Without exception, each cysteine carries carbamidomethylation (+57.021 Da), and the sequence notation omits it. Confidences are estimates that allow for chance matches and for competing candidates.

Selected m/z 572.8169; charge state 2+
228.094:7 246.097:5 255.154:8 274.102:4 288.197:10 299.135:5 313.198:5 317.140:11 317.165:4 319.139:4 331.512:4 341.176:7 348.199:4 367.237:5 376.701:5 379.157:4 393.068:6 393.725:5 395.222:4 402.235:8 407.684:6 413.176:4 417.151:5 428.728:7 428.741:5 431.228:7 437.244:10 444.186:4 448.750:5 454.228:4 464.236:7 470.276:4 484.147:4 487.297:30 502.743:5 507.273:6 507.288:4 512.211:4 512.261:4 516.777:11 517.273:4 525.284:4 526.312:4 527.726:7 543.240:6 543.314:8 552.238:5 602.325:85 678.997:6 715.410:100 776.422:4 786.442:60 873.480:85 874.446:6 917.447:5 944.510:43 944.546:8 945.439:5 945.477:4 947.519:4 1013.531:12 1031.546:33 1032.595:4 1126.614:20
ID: LSASAIDAQLR, very strong, 99%
PTMs: none; Formula: C48H85N15O17; Calculated monoisotopic mass: 1143.6248 Da; Precursor mass error: -4.8 ppm; Share of listed intensity explained: 64%; Bonds covered: 7 of 10; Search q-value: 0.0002; Species: Caulobacter vibrioides; Specificity: one end was not made by the enzyme; Order not fixed by the main ion series: A8-R11
Peak labels: 487.297 is y4; 602.325 is y5 +D; 715.410 is y6 +I; 786.442 is y7 +A; 393.725 is y7^2; 873.480 is y8 +S; 437.244 is y8^2; 944.510 is y9 +A; 1031.546 is y10 +S; 543.314 is b6; 470.276 is y4-NH3; 428.728 is y8-NH3^2; 1013.531 is y10-H2O; 507.273 is y10-H2O^2; 341.176 is b4-H2O

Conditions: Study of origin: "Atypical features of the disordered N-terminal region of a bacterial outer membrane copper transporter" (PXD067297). Sample from Caulobacter vibrioides NA1000. Sample details: strain: NA1000; medium: PYE. The proteins underwent trypsin digestion. The instrument in this experiment was timsTOF Pro.